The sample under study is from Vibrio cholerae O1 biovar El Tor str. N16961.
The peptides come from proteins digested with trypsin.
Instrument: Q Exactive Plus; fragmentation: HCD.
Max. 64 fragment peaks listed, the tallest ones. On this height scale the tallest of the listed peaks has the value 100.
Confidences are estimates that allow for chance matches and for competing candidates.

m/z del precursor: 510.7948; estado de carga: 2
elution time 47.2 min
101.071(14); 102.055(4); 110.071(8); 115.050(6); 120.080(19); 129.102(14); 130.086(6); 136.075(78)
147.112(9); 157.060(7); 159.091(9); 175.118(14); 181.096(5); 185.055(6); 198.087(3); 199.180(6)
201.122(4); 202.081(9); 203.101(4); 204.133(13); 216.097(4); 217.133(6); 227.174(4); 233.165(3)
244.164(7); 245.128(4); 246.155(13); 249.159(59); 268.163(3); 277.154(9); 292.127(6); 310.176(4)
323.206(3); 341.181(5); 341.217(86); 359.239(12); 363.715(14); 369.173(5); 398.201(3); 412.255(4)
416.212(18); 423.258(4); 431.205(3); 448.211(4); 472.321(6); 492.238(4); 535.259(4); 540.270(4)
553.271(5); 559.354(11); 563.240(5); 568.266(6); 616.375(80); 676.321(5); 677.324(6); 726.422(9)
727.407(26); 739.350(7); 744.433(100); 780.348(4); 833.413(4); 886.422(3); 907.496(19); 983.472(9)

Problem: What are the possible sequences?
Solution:
  LYQGSLIAR 0.99

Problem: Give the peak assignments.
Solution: {"Imm-Q": 101.07, "Imm-Y": 136.08, "y1": 175.12, "int. LI-CO": 199.18, "int. SL": 201.12, "int. LI": 227.17, "y2": 246.16, "a2": 249.16, "b2": 277.15, "int. YQ": 292.13, "y3": 359.24, "y7-H2O(2+)": 363.72, "y4": 472.32, "y5": 559.35, "y6": 616.38, "y7-H2O": 726.42, "y7-NH3": 727.41, "y7": 744.43, "y8": 907.50}